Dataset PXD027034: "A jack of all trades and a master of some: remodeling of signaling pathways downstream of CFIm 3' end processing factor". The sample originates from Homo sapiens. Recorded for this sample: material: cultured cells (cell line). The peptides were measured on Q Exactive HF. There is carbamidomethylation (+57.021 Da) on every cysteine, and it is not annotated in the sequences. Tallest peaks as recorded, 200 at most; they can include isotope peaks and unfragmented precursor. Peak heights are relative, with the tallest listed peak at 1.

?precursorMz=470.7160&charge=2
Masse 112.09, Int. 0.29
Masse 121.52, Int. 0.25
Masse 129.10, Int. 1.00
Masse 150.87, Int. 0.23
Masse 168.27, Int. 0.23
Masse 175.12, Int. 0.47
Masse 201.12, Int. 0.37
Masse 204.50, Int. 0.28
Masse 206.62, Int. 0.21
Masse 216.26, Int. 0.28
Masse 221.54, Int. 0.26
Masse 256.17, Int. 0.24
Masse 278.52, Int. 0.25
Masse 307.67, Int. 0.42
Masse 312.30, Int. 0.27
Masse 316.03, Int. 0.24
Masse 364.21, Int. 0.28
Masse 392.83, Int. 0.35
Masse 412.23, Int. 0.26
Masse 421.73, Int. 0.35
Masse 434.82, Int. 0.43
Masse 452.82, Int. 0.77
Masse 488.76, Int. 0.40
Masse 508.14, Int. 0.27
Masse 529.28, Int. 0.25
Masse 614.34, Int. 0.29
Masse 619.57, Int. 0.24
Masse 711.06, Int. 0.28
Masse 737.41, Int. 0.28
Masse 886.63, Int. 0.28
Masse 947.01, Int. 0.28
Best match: DIS(+79.97)QNKR
Confidence: firm
Lower-ranked matches: -
Modified residues: phosphorylation on S3 | Calculated mass: 939.4175 Da | Mass error: -0.1 ppm | Intensity explained: 24% | Bonds covered: 1 of 6 | Neutral mass: 939.417 Da
What each peak is:
112.09: Imm-R-NH3
175.12: y1
201.12: a2
307.67: y5-H3PO4^2+
364.21: y6-H3PO4^2+
421.73: prec-H3PO4^2+
614.34: y5-H3PO4